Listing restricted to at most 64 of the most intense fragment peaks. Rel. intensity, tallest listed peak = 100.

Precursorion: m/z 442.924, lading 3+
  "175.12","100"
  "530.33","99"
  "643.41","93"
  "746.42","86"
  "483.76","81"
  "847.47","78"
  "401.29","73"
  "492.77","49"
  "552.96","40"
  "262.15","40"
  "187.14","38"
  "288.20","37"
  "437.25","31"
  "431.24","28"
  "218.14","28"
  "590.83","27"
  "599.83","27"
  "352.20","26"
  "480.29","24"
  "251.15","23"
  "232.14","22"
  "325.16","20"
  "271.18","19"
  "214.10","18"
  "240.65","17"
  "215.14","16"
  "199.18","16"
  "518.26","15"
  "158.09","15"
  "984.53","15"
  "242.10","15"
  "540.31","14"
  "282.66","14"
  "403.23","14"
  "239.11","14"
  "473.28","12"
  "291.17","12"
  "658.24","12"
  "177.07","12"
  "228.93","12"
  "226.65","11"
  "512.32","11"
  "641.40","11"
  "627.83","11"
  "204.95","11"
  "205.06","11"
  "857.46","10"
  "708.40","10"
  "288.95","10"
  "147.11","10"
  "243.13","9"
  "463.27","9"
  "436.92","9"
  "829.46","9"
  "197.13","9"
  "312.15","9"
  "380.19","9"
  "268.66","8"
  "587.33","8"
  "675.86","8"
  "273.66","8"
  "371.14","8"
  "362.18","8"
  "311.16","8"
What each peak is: 175.12: y1+, 288.20: y2+, 401.29: y3+, 530.33: y4+, 643.41: y5+, 746.42: y6+, 847.47: y7+, 984.53: y8+, 492.77: y8++, 599.83: y10++, 480.29: b4+, 240.65: b4++, 291.17: b5++, 158.09: y1-NH3+, 271.18: y2-NH3+, 512.32: y4-H2O+, 829.46: y7-H2O+, 483.76: y8-H2O++, 540.31: y9-H2O++, 590.83: y10-H2O++, 463.27: b4-NH3+, 232.14: b4-NH3++, 282.66: b5-NH3++, 436.92: precursor-H2O+++, 437.25: precursor-NH3+++, 177.07: int. TC-CO, 187.14: int. TL-CO, 197.13: int. TL-H2O, 205.06: int. TC, 215.14: int. TL, 239.11: int. HT, 243.13: int. LE, 251.15: int. LH, 352.20: int. TLH
Possible peptides:
* KTLHTCLELLR (prob. 99%)
Share of listed intensity explained: 72%; Backbone bonds with an ion: 9 of 10; Source protein: Double-strand break repair protein MRE11 (MRE11, P49959); Neutral mass: 1325.750 Da; Residues whose order the peaks leave open: T2-L3

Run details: Sample: Homo sapiens. Experimental condition: material: purified recombinant MRN complex with ATM and DNA; strain: Expi293F (expression host); treatment: BS3 crosslinking with 80 bp dsDNA, ATP and ATM; extract: in-gel trypsin digest. The proteins were cleaved with trypsin. Acquisition instrument: Orbitrap Exploris 480. The software merged each recognised isotope cluster into one peak at charge 1.